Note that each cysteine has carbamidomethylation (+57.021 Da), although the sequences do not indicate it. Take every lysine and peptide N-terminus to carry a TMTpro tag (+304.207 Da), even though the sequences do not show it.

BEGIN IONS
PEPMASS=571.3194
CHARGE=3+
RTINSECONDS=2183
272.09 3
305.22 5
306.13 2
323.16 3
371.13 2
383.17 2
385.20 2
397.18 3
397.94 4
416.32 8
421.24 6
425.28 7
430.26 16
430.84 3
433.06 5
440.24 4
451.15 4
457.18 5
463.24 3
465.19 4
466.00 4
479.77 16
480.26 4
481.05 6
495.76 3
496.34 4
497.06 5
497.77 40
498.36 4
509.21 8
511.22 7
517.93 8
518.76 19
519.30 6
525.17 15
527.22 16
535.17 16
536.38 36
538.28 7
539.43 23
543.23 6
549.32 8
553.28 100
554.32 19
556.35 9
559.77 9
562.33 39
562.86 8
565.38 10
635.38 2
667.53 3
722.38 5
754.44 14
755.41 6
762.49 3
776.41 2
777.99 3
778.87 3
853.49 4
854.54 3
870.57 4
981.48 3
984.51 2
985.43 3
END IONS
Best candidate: TTQSHVSQPVAPR, probability 0.90
Modified residues: only the fixed ones; Calculated monoisotopic mass: 1710.9338 Da; Error: +1.5 ppm; Backbone bonds with an ion: 6 of 12; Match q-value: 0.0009; Neutral mass: 1710.936 Da; Stretches of unproven order: T1-Q3, Q8-A11, P12-R13
Annotated peaks: y2 at 272.09 | b5++ at 430.26 | b6++ at 479.77 | y9++ at 495.76 | y5 or y10++ at 539.43 | p-H2O+++ at 565.38 | b3 at 635.38 | y6 at 667.53 | b4 at 722.38 | y7 at 754.44 | y7 M+1 at 755.41 | y8 at 853.49 | y8 M+1 at 854.54

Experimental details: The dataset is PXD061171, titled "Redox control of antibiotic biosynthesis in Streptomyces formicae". Organism: Streptomyces formicae. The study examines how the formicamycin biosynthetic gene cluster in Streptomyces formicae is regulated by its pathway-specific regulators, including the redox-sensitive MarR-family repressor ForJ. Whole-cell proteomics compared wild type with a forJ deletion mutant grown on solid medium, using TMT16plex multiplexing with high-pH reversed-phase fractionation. The digest was prepared with trypsin. Recorded with CID fragmentation (instrument: Orbitrap Eclipse). Fragment m/z values are accurate only to about 0.5.